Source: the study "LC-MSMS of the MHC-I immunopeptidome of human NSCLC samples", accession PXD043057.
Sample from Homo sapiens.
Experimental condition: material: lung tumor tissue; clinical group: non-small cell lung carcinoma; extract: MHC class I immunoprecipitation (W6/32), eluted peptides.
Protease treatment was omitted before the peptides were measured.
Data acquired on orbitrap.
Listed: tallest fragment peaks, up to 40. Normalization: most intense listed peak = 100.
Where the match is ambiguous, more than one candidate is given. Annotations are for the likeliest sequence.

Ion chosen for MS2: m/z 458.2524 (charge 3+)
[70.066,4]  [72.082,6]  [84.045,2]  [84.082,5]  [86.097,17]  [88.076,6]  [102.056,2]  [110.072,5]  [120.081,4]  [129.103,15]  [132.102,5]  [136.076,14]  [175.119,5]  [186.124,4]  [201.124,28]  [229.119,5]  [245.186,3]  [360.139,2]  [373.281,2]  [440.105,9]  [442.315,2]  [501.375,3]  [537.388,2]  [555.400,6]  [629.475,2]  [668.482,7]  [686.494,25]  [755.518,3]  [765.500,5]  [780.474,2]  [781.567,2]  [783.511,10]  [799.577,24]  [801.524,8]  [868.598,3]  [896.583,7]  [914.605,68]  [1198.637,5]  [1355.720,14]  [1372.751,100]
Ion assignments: {"175.119": "y1 +R", "1198.637": "b9", "1372.751": "parent", "84.045": "Imm-E-H2O", "84.082": "Imm-K-NH3", "86.097": "Imm-L/I", "102.056": "Imm-E"}
Match: RRWEEELAKR (confidence 60%)
Precursor neutral mass: 1371.735 Da